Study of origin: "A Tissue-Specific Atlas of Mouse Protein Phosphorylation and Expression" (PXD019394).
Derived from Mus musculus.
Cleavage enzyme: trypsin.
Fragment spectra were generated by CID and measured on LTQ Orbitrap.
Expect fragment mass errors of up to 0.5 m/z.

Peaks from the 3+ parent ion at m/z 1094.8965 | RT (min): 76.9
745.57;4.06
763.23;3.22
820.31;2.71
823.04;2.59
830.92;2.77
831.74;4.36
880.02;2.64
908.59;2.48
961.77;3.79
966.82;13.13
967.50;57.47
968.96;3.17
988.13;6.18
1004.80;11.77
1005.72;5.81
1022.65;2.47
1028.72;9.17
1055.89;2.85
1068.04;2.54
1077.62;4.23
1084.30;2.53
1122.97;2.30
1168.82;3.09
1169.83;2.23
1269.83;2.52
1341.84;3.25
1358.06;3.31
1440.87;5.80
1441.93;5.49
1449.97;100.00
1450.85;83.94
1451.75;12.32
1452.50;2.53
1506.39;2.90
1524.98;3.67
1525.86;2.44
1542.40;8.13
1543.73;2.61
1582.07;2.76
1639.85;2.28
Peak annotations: 745.57 = y8+, 908.59 = y9+ +Y, 1168.82 = y11+ +FL, 1524.98 = y15+, 763.23 = y15++, 820.31 = y16++ +N, 968.96 = y19++ +IAL, 1358.06 = y26++, 1449.97 = y28++ +PS, 1506.39 = y29++ +I, 823.04 = b16++, 880.02 = b17++ +N, 1004.80 = y10-NH3+, 1005.72 = y10-NH3+ isotope, 1169.83 = y11+ isotope, 1525.86 = y15+ isotope
Proposed sequence: TVAIPSGESQINQIALNPTGTFLYAASGNAVR + a sodium ion in place of a proton (+21.982 Da) (site open)
Confidence: 0.40
Close rivals: none